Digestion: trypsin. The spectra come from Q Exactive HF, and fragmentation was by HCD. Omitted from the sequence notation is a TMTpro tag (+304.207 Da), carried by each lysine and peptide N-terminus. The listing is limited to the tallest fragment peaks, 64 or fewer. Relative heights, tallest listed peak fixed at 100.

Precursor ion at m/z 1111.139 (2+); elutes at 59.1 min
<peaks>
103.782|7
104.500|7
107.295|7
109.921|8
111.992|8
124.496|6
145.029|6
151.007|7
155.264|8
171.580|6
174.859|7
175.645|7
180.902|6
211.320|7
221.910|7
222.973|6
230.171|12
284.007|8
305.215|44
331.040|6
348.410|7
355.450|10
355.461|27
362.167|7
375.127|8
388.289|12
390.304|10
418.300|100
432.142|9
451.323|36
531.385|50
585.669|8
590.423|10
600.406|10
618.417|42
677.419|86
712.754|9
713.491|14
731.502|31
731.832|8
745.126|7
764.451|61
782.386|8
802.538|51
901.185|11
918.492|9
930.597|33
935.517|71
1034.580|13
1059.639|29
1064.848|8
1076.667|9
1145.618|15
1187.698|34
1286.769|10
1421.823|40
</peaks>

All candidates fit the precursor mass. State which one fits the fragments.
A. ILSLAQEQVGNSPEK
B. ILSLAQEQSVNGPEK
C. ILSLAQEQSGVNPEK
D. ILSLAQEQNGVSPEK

A, namely ILSLAQEQVGNSPEK. Counting the matched b and y ions gives 14 for A, 11 for B, 11 for C and 12 for D.

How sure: 0.99
Fragment annotation:
418.30,b1
677.42,y3
935.52,y6
764.45,y4
802.54,b5
531.39,b2
305.22,tag ion
618.42,b3
451.32,y1
1187.70,b8
930.60,b6
731.50,b4
1059.64,b7
1145.62,y8-NH3
713.49,b4-H2O
1034.58,y7
1286.77,b9
590.42,a3
390.30,a1
600.41,b3-H2O
918.49,y6-NH3